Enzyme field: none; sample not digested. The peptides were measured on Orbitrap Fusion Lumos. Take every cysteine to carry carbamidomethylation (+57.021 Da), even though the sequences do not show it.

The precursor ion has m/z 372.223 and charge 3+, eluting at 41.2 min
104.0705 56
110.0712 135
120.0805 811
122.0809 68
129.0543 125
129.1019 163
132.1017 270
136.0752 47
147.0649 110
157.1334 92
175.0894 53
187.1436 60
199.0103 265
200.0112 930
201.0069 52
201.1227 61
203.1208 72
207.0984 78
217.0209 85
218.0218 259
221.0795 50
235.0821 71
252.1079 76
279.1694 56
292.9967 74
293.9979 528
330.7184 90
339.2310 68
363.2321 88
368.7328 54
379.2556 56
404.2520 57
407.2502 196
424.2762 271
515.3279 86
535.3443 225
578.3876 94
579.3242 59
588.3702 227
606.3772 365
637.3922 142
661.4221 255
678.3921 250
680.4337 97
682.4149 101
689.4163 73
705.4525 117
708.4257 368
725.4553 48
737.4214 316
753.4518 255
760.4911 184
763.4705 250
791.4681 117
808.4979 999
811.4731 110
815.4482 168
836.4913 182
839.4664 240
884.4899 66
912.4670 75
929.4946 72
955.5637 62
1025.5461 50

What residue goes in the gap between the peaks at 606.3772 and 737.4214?
A gap of 131.0442 fits methionine (M), residue mass 131.0405.

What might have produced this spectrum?
RLHKAMVFL, very strong, 99%

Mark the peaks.
110.0712 is immonium H | 120.0805 is immonium F | 132.1017 is y1 | 279.1694 is y2 | 379.2556 is a3 | 407.2502 is b3 | 535.3443 is b4 | 578.3876 is a5 | 588.3702 is b5-H2O | 606.3772 is b5 | 737.4214 is b6 | 808.4979 is a7 | 836.4913 is b7